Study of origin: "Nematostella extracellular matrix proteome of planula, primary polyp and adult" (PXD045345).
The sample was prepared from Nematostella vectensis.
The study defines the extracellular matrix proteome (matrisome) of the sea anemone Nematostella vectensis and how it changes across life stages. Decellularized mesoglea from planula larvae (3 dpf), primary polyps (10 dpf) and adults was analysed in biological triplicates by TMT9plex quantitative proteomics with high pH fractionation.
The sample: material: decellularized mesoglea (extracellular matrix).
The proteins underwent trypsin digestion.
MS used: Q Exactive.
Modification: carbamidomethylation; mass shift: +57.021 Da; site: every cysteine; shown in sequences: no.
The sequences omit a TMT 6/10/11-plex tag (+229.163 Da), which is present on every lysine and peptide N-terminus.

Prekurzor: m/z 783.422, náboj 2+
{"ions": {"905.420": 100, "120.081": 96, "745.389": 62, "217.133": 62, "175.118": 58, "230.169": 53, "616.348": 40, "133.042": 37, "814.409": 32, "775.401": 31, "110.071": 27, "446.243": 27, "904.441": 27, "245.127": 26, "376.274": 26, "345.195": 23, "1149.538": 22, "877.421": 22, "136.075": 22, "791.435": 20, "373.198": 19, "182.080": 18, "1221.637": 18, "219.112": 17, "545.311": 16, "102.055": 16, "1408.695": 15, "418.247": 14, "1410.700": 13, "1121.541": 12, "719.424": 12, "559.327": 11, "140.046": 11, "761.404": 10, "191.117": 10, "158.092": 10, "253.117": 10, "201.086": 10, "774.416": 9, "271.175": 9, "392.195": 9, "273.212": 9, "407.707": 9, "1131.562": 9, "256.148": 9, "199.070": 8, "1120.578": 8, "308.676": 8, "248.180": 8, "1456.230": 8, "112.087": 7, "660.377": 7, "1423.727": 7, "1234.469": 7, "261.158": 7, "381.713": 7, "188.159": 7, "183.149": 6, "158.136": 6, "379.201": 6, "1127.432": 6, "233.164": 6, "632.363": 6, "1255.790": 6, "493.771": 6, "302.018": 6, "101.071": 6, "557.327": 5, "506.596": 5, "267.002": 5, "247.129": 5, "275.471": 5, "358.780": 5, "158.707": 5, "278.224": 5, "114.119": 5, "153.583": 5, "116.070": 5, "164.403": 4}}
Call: DTLTDEINFLR
Confidence: 0.99
Molecular formula: C66[13C]4H113N16[15N]O23
Monoisotopic mass: 1564.8300 Da
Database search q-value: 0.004
Annotated peaks: 102.055 (imm E), 112.087 (imm R-NH3), 120.081 (imm F), 158.092 (y1-NH3), 175.118 (y1), 230.169 (intact tag), 271.175 (y2-NH3), 345.195 (b1), 418.247 (a2), 446.243 (b2), 559.327 (b3), 660.377 (b4), 774.416 (parent-H2O++), 775.401 (b5), 791.435 (y6), 904.441 (b6), 1131.562 (b8), 1221.637 (y10)